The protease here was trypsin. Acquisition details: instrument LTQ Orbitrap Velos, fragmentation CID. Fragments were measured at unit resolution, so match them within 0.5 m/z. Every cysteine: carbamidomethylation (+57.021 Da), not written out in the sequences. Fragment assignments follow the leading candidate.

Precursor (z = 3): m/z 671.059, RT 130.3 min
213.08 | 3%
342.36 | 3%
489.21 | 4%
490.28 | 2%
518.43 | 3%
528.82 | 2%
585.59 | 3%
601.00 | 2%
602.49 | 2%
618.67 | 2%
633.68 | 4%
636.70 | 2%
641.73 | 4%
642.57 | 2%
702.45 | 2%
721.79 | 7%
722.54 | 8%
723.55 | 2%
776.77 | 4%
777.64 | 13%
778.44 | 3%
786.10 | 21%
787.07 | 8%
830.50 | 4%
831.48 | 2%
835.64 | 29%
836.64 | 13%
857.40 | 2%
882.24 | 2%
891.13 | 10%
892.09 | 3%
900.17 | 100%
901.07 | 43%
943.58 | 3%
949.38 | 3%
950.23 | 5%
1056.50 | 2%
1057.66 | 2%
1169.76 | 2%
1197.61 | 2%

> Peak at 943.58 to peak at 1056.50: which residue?
Subtraction gives 112.92, which matches the residue mass of leucine or isoleucine (L/I) (113.08).

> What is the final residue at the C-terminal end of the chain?
Lysine (K)

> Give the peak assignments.
489.21 (y(5)), 830.50 (y(8) +EVL), 943.58 (y(9) +L), 1056.50 (y(10) +L), 1169.76 (y(11) +L), 585.59 (y(11)(2+)), 641.73 (y(12)(2+) +L), 721.79 (y(13)(2+) +C), 786.10 (y(14)(2+) +Q), 835.64 (y(15)(2+) +V), 900.17 (y(16)(2+) +E), 949.38 (y(17)(2+) +V), 213.08 (b(2) +LV), 342.36 (b(3) +E), 891.13 (y(16)-H2O(2+)), 490.28 (y(5)+i), 831.48 (y(8)+i)

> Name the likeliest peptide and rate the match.
LVEVQCLLLLEVLGGSHK(+4.03)
Certainty: 99%